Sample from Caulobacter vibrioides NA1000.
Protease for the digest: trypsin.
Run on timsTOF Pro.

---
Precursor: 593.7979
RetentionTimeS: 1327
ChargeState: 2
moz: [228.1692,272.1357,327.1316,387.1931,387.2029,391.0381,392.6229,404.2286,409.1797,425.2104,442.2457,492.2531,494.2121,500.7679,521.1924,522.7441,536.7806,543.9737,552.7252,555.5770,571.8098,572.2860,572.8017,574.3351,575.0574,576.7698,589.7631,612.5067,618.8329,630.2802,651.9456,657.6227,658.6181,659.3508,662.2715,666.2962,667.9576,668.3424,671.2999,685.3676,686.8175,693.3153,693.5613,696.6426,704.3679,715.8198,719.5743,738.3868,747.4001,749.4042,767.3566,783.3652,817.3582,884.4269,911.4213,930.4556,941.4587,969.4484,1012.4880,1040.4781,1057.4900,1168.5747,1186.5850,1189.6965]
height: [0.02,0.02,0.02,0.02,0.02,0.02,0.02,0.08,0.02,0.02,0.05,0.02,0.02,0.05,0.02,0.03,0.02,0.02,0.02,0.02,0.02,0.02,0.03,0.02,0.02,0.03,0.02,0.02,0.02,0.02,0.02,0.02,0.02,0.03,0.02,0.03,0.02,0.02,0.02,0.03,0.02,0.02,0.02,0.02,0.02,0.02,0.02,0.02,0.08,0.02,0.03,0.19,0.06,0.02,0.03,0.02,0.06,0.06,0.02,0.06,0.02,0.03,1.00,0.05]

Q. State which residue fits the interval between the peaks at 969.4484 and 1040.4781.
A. The gap equals 71.0297 and corresponds to alanine (A), which has a residue mass of 71.0371.

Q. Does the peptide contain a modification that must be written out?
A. None to report.

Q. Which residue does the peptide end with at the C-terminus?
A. K, lysine.

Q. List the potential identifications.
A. GEVREPDWAK
Reliability: near certain, 99%

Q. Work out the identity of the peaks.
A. 404.2286 (y3), 500.7679 (y8²⁺), 442.2457 (b4), 668.3424 (b6), 783.3652 (b7), 969.4484 (b8), 1040.4781 (b9), 387.2029 (y3-NH3), 884.4269 (y7-NH3), 492.2531 (y8-NH3²⁺), 425.2104 (b4-NH3), 941.4587 (a8), 1012.4880 (a9), 1186.5850 (prec)

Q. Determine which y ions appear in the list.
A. y3 and y8.